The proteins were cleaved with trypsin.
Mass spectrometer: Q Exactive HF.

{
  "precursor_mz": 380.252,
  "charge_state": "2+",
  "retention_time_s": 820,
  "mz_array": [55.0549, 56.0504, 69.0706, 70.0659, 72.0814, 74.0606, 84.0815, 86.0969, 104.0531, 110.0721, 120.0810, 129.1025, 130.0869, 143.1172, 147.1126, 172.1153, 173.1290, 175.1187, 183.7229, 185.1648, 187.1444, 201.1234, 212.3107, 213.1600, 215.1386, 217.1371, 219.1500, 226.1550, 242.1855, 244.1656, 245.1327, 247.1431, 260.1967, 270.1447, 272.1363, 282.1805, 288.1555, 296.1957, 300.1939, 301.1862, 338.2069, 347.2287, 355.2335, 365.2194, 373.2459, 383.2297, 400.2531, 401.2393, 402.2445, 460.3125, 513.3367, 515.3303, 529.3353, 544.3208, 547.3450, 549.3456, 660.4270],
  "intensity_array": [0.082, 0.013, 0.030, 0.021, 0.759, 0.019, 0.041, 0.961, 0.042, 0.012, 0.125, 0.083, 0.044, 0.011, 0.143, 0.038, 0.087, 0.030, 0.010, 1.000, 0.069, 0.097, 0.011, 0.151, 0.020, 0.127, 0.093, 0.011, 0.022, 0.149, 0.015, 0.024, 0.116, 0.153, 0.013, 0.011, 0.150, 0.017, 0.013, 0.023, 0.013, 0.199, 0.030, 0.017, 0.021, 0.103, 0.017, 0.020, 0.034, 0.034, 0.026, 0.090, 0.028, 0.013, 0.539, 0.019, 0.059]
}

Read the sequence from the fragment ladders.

For the precursor at m/z 380.252 in charge state 2+, the neutral mass is 758.489 Da.

y series, C-terminal residue first, counted from water plus a proton (19.018):
y1 147.1126: +128.0948 = K
y2 260.1967: +113.0841 = L/I
y3 347.2287: +87.0320 = S
y4 460.3125: +113.0838 = L/I
y5 547.3450: +87.0325 = S
y6 660.4270: +113.0820 = L/I
MH+ exceeds the last y ion by 99.07, corresponding to V

b-ion ladder, read starting at the N-terminus, from a single proton (1.007):
b2 213.1600: +212.1527 = a gap that could be L/I + V
b3 300.1939: +87.0339 = S

Matched to VISLSIK, 758.490 Da calc. These steps cannot tell L from I.

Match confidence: very high
Fragment assignments: {"immonium V": 72.0814, "immonium K-NH3": 84.0815, "immonium L/I": 86.0969, "y1-H2O": 129.1025, "y1-NH3": 130.0869, "y1": 147.1126, "int IS-CO": 173.1290, "a2": 185.1648, "int IS": 201.1234, "b2": 213.1600, "y2-H2O": 242.1855, "y2": 260.1967, "int SLS-H2O": 270.1447, "b3-H2O": 282.1805, "int SLS": 288.1555, "b3": 300.1939, "y3": 347.2287, "int ISLS": 401.2393, "y4": 460.3125, "y5-H2O": 529.3353, "y5": 547.3450, "y6": 660.4270}